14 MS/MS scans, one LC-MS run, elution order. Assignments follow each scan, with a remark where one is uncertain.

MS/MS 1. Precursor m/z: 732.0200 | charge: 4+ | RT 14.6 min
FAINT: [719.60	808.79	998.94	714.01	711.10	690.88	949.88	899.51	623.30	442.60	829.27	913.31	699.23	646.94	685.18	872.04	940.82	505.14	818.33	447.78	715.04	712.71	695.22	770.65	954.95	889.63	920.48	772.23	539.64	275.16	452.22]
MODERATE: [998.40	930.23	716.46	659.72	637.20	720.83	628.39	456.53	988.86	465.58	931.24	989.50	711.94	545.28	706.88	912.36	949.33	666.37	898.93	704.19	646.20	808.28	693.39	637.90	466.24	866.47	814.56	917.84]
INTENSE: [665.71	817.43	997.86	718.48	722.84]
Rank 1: M(+15.99)DDHGLSGTPTYPEDHDDDDDDGDHH selected as M+1
Confidence in the match: 90%
Calculated monoisotopic mass: 2923.0383 Da
Source protein: Uncharacterized protein (VNG_1092C, Q9HQM4)
Organism: Halobacterium salinarum
Ions assigned:
545.28 y14³⁺
659.72 y17-H2O³⁺
665.71 y17³⁺
685.18 b6
695.22 y6
718.48 y19³⁺
772.23 b7
817.43 y14²⁺
829.27 b8
898.93 y15²⁺
912.36 b9-H2O
913.31 b9-H2O iso1
930.23 b9
931.24 b9 iso1
949.33 y16²⁺
988.86 y17-H2O²⁺
997.86 y17²⁺

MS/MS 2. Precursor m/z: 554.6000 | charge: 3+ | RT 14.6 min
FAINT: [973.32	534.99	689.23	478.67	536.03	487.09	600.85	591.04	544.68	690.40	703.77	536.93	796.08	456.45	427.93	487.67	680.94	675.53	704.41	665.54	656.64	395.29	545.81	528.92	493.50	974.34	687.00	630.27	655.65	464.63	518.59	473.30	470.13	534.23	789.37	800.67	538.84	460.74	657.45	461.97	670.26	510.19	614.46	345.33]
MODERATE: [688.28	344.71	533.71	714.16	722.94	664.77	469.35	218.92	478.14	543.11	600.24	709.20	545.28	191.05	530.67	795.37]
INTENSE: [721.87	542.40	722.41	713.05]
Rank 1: AFNEDHGTTPTTIEK selected as M+1
Confidence in the match: 99%
Calculated monoisotopic mass: 1659.7740 Da
Source protein: UvrABC system protein B (uvrB, Q9HMT9)
Organism: Halobacterium salinarum
Ions assigned:
191.05 a2
218.92 b2
344.71 y6²⁺
395.29 y7²⁺
533.71 y10-H2O²⁺
542.40 y10²⁺
600.24 y11²⁺
664.77 y12²⁺
670.26 y6-H2O
688.28 y6
689.23 y6 iso1
713.05 y13-H2O²⁺ or y13-NH3²⁺
721.87 y13²⁺
789.37 y7
795.37 y14²⁺
973.32 b9
974.34 b9 iso1

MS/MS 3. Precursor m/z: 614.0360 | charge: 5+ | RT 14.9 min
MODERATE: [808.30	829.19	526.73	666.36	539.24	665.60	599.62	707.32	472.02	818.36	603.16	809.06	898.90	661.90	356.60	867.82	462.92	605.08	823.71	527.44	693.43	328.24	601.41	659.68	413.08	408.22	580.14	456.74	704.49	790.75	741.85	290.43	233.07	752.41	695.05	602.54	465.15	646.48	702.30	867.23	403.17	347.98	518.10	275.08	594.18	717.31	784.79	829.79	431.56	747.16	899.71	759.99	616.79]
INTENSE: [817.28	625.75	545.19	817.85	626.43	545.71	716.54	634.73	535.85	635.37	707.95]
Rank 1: RMDDHGLSGTPTYPEDHDDDDDDGDHH selected as M+2
Confidence in the match: 99%
Calculated monoisotopic mass: 3063.1445 Da
Source protein: Uncharacterized protein (VNG_1092C, Q9HQM4)
Organism: Halobacterium salinarum
Ions assigned:
233.07 y4²⁺
275.08 y2-H2O
328.24 b5²⁺
356.60 b6²⁺
403.17 b3
408.22 y3
456.74 b8²⁺
465.15 y4
518.10 b4
535.85 b10²⁺
545.19 y14³⁺
580.14 y5
634.73 b12²⁺
704.49 y12²⁺
707.32 b13-H2O²⁺
716.54 b13²⁺
808.30 b7-NH3 or y14-H2O²⁺
817.28 y14²⁺
829.19 b22³⁺ or b15²⁺
898.90 y15²⁺

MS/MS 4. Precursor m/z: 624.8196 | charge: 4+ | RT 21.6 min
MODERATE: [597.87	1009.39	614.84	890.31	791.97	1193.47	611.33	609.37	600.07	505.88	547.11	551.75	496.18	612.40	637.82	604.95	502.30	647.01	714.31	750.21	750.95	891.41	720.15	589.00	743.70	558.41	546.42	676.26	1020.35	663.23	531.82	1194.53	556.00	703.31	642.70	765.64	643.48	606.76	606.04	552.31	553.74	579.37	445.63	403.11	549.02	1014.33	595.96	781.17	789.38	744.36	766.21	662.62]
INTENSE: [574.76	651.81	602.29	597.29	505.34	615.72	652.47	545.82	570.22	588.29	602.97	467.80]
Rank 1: VTHGDASHEGVLVPSPSDDHLVVK selected as M+1
Confidence in the match: 99%
Calculated monoisotopic mass: 2494.2452 Da
Source protein: Glutamyl-tRNA(Gln) amidotransferase subunit D (gatD, Q9HP20)
Organism: Halobacterium salinarum
Ions assigned:
403.11 b8²⁺
467.80 b9²⁺
505.34 y9²⁺
545.82 b11²⁺
549.02 y10²⁺
597.29 y11²⁺
602.29 b12²⁺
647.01 y12²⁺
651.81 b13²⁺
703.31 y13²⁺
720.15 y21³⁺
750.95 b22³⁺
1009.39 y9
1193.47 y11
1194.53 y11 iso1

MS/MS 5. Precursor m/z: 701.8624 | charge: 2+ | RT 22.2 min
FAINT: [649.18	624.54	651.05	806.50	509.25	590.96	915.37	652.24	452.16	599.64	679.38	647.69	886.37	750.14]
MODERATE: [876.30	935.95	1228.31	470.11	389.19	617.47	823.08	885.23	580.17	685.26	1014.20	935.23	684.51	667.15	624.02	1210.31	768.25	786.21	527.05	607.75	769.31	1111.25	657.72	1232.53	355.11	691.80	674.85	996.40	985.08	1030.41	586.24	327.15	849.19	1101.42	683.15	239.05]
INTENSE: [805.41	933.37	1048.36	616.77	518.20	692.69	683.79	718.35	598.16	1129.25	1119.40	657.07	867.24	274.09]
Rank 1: VALADGASTVEDVR
Confidence in the match: 99%
Calculated monoisotopic mass: 1401.7100 Da
Source protein: Acyl-CoA synthetase (acs3, B0R5D9)
Organism: Halobacterium salinarum
Ions assigned:
274.09 y2
327.15 a4
355.11 b4
389.19 y3
452.16 b5-H2O
470.11 b5
509.25 b6-H2O
518.20 y4
527.05 b6
580.17 b7-H2O
598.16 b7
607.75 y12-H2O²⁺
616.77 y12²⁺
667.15 b8-H2O
685.26 b8
692.69 precursor-H2O²⁺
718.35 y6
768.25 b9-H2O
786.21 b9
805.41 y7
806.50 y7 iso1
867.24 b10-H2O
876.30 y8
885.23 b10
886.37 b10 iso1
915.37 y9-H2O
933.37 y9
996.40 b11-H2O
1014.20 b11
1030.41 y10-H2O
1048.36 y10
1119.40 y11
1129.25 b12
1228.31 b13
1232.53 y12

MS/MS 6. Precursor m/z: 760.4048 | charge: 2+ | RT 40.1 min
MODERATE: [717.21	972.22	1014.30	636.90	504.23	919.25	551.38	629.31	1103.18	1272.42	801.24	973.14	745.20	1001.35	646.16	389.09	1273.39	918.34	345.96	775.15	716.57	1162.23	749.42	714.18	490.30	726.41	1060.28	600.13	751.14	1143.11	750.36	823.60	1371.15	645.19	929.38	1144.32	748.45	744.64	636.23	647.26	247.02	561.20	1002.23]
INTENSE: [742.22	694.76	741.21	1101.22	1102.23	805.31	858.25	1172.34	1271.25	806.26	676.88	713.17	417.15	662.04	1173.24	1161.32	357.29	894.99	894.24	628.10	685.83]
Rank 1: LAEMATQITTSQLL
Confidence in the match: 30%
Ions assigned:
417.15 a4
561.20 y5
745.20 b7
858.25 b8

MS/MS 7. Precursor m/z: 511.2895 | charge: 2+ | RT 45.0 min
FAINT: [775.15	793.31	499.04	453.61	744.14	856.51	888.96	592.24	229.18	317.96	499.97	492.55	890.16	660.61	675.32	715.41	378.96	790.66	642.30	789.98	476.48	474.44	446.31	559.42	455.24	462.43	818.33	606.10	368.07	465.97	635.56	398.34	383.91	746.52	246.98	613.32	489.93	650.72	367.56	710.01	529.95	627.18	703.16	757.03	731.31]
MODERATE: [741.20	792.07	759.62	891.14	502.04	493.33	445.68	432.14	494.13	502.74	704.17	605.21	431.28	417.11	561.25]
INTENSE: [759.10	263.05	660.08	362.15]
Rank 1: FVAVGSVVPF
Confidence in the match: 99%
Calculated monoisotopic mass: 1020.5644 Da
Source protein: DUF1028 family protein (VNG_1422H, Q9HPY0)
Organism: Halobacterium salinarum
Ions assigned:
229.18 b2-H2O
263.05 y2
317.96 b3
362.15 y3
417.11 b4
502.04 precursor-H2O²⁺
561.25 b6
605.21 y6
606.10 y6 iso1
642.30 b7-H2O
660.08 b7
704.17 y7
741.20 b8-H2O
759.10 b8

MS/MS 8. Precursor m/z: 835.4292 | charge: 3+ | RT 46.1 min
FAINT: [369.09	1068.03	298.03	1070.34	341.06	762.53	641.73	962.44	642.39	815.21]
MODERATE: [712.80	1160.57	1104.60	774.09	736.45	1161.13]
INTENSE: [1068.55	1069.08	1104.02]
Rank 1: ALLAPDDDAVAAVHDDIVDAATAVR
Confidence in the match: 90%
Calculated monoisotopic mass: 2503.2554 Da
Source protein: S1 motif domain-containing protein (VNG_1511C, Q9HPR2)
Organism: Halobacterium salinarum
Ions assigned:
298.03 b3
369.09 b4
712.80 y21³⁺
736.45 y22³⁺
774.09 y23³⁺
1068.55 y21²⁺
1104.02 y22²⁺
1160.57 y23²⁺

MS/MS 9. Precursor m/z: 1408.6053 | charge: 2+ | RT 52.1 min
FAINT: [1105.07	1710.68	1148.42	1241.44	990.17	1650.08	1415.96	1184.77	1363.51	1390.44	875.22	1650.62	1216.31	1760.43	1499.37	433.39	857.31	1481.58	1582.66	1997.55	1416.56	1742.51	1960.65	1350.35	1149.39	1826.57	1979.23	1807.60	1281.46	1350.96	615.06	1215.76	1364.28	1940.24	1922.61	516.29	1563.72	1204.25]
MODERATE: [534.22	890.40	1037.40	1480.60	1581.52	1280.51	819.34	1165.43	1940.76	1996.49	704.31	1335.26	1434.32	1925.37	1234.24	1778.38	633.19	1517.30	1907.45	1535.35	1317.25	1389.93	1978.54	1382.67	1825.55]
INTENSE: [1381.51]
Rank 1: DSMLADLEDDETVTDQFADAVTEER selected as M+1
Confidence in the match: 99%
Calculated monoisotopic mass: 2814.2025 Da
Source protein: Arginine--tRNA ligase (argS, Q9HHN2)
Organism: Halobacterium salinarum
Ions assigned:
534.22 y4
633.19 b6 or y5
704.31 y6
819.34 y7
857.31 b8-H2O
875.22 b8
890.40 y8
990.17 b9
1037.40 y9
1148.42 y10-NH3
1149.39 y10-NH3 iso1
1165.43 y10
1184.77 y21²⁺
1216.31 b11-H2O
1234.24 b11
1241.44 y22²⁺
1280.51 y11
1281.46 y11 iso1
1317.25 b12-H2O
1335.26 b12
1363.51 y12-H2O
1381.51 y12
1382.67 y12 iso1
1416.56 b13-H2O
1434.32 b13
1480.60 y13
1481.58 y13 iso1
1535.35 b14
1581.52 y14
1582.66 y14 iso1
1650.62 b15
1710.68 y15
1760.43 b16-H2O
1778.38 b16
1825.55 y16
1826.57 y16 iso1
1940.76 y17
1978.54 b18-H2O
1996.49 b18
1997.55 b18 iso1

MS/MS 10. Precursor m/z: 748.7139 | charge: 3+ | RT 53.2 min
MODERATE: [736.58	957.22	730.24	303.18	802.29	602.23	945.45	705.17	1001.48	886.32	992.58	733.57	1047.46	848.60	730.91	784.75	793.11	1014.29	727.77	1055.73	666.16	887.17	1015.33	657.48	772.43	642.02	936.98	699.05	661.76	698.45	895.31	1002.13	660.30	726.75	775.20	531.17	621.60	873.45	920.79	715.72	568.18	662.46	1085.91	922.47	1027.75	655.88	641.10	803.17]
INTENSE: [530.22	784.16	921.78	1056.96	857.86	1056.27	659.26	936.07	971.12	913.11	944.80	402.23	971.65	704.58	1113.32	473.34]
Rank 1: EILN(+0.98)DDLVTVEETLEGAVQR
Confidence in the match: 90%
Calculated monoisotopic mass: 2243.1169 Da
Source protein: Succinate--CoA ligase [ADP-forming] subunit beta (sucC, Q9HPP1)
Organism: Halobacterium salinarum
Ions assigned:
303.18 y2
402.23 y3
473.34 y4
530.22 y5
531.17 y5 iso1
568.18 b5-H2O
621.60 b11²⁺
641.10 y6-H2O
659.26 y6
660.30 y6 iso1
666.16 y12²⁺
715.72 y13²⁺
772.43 y7 or y14²⁺
857.86 b15²⁺
873.45 y8
886.32 b16²⁺
895.31 b8-H2O
913.11 b17-H2O²⁺ or b8
921.78 b17²⁺
944.80 y17²⁺
971.65 b18²⁺
1001.48 y18²⁺
1014.29 b9
1113.32 b10

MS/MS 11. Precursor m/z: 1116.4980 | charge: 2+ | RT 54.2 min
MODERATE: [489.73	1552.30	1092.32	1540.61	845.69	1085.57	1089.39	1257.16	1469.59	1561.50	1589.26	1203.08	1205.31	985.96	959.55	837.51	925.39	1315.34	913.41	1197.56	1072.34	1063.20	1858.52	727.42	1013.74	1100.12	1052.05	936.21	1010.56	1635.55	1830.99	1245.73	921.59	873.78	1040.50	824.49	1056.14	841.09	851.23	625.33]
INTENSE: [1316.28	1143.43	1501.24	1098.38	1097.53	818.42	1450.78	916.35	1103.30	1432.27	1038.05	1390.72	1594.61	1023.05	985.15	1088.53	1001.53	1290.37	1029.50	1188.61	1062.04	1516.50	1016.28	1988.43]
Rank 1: unknown

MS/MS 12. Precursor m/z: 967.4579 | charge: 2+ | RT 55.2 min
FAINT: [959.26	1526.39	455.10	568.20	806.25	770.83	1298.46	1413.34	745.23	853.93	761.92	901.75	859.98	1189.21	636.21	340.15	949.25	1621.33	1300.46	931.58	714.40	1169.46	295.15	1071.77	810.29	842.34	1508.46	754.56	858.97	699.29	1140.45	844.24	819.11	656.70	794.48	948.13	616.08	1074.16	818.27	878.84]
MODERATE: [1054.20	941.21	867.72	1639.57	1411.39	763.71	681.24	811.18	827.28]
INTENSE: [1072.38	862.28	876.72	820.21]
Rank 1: EHDSFEDVLPELDILY
Confidence in the match: 99%
Calculated monoisotopic mass: 1932.8993 Da
Source protein: Aspartate carbamoyltransferase catalytic subunit (pyrB, Q9HHN4)
Organism: Halobacterium salinarum
Ions assigned:
636.21 y5
745.23 b6
763.71 b13²⁺
820.21 b14²⁺
862.28 y7
867.72 b15-H2O²⁺
876.72 b15²⁺
941.21 b8-H2O
959.26 b8
1054.20 b9-H2O
1072.38 b9
1298.46 b11
1411.39 b12
1526.39 b13
1639.57 b14

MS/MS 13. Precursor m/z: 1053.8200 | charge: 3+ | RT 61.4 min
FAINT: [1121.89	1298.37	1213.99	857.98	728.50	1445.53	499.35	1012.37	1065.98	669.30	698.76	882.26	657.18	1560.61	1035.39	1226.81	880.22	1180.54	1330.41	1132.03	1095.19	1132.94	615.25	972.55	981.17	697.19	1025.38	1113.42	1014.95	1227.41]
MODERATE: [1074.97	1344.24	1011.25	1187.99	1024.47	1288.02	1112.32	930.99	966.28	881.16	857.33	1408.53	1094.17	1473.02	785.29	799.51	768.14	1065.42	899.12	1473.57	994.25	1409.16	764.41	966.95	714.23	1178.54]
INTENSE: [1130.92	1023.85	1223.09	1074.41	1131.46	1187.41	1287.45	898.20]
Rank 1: VNEELEAIITDAFDAMTDAHEDAGTPNLR selected as M+1
Confidence in the match: 85%
Calculated monoisotopic mass: 3157.4510 Da
Source protein: NADP-specific glutamate dehydrogenase A1 (gdhA1, Q9HRM7)
Organism: Halobacterium salinarum
Ions assigned:
657.18 y6
697.19 b6-NH3
698.76 y13²⁺
714.23 b6
764.41 y14²⁺
768.14 b7-NH3
785.29 b7
857.33 y16²⁺
880.22 b8-H2O
881.16 b8-NH3
882.26 b8-NH3 iso1
898.20 b8
899.12 b8 iso1
930.99 y17²⁺
966.28 y18²⁺
994.25 b9-NH3
1011.25 b9
1012.37 b9 iso1
1023.85 y19²⁺
1074.41 y20²⁺
1094.17 b20²⁺ or b10-H2O
1112.32 b10
1113.42 b10 iso1
1130.92 y21²⁺
1180.54 y11
1187.41 y22²⁺
1223.09 y23²⁺
1227.41 b11
1287.45 y24²⁺
1298.37 b12
1330.41 b25²⁺
1344.24 y25²⁺
1408.53 y26²⁺
1445.53 b13
1473.02 y27²⁺
1560.61 b14

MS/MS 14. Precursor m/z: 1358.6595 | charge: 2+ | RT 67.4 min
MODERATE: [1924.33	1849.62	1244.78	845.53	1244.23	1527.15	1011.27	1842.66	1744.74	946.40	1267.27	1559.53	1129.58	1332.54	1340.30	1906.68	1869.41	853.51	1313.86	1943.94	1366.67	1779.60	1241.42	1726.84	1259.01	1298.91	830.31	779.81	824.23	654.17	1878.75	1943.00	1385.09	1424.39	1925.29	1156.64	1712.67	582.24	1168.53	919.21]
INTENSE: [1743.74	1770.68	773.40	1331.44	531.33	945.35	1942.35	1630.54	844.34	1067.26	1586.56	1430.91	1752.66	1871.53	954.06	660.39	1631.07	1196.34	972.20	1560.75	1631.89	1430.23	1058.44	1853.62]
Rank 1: GSVAADDADAVLAEVSDALTALESPDGR selected as M+1
Confidence in the match: 99%
Calculated monoisotopic mass: 2714.2883 Da
Source protein: Probable phosphodiesterase (VNG_0264H, Q9HSF0)
Organism: Halobacterium salinarum
Ions assigned:
531.33 y5
660.39 y6
773.40 y7
844.34 y8
845.53 y8 iso1
945.35 y9
946.40 y9 iso1
972.20 b11
1058.44 y10
1067.26 b12-H2O
1129.58 y11
1156.64 b13 or y23-H2O²⁺
1331.44 y13
1332.54 y13 iso1
1366.67 b15-H2O
1430.91 y14
1559.53 y15
1586.56 b17
1630.54 y16
1743.74 y17
1744.74 y17 iso1
1752.66 b19-H2O
1770.68 b19
1842.66 y18
1853.62 b20-H2O
1871.53 b20
1943.00 b21
1943.94 b21 iso1

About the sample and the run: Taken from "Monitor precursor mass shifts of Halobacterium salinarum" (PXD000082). The study's record names Halobacterium salinarum and Homo sapiens. The study monitors systematic precursor mass shifts in high-resolution LC-MS/MS proteomics data, using tryptic digests of Halobacterium salinarum NRC-1 lysates, including a gas vesicle-depleted lysate, and human lung adenocarcinoma cell line lysates. This run is a gas vesicle-depleted lysate of H. salinarum NRC-1. The sample: strain: NRC-1; material: gas vesicle-depleted cell lysate; medium: complex Halobacterium medium with trace metals (CM+). The enzyme used for digestion was trypsin. Instrument and fragmentation method: LTQ Orbitrap, CID. Expect fragment mass errors of up to 0.5 m/z.